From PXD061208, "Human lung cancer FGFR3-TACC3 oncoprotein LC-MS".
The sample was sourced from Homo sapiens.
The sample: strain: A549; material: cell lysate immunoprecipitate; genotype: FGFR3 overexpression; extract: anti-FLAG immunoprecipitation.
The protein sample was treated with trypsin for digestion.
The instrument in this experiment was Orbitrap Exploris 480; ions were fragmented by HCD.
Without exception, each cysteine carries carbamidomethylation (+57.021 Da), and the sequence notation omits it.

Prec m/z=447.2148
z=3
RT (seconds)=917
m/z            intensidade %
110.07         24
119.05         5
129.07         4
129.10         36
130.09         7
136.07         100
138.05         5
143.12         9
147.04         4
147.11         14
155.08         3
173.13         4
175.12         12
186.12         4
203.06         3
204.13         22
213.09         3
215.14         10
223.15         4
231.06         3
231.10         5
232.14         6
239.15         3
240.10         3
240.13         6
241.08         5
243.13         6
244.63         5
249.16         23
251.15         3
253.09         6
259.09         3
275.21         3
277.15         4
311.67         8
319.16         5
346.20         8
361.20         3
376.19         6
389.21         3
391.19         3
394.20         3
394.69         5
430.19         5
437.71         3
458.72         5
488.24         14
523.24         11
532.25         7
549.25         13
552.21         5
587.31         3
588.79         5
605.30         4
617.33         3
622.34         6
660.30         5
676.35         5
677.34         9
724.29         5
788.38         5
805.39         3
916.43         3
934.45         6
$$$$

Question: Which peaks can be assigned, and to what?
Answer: y1-H2O = 129.10; y1-NH3 = 130.09; imm Y = 136.07; y1 = 147.11; y2-H2O = 186.12; y2 = 204.13; int TE-H2O = 213.09; int LE-CO = 215.14; int TE = 231.10; int EE-H2O = 241.08; int LE = 243.13; a2 = 249.16; int EE = 259.09; b2 = 277.15; y3 = 319.16; y7-H2O²⁺ = 394.20; y7-NH3²⁺ = 394.69; y4-H2O = 430.19; b7-H2O²⁺ = 437.71; y8-H2O²⁺ = 458.72; y9-H2O²⁺ = 523.24; y9²⁺ = 532.25; y5 = 549.25; y10²⁺ = 588.79; y6 = 677.34; y7-NH3 = 788.38; y7 = 805.39; y8-H2O = 916.43; y8 = 934.45

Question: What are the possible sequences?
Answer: YLEEQKTEN(+0.98)GK
ID confidence: firm, 99%

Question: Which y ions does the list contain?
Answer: y1, y2, y3, y5, y6, y7, y8, y9 and y10.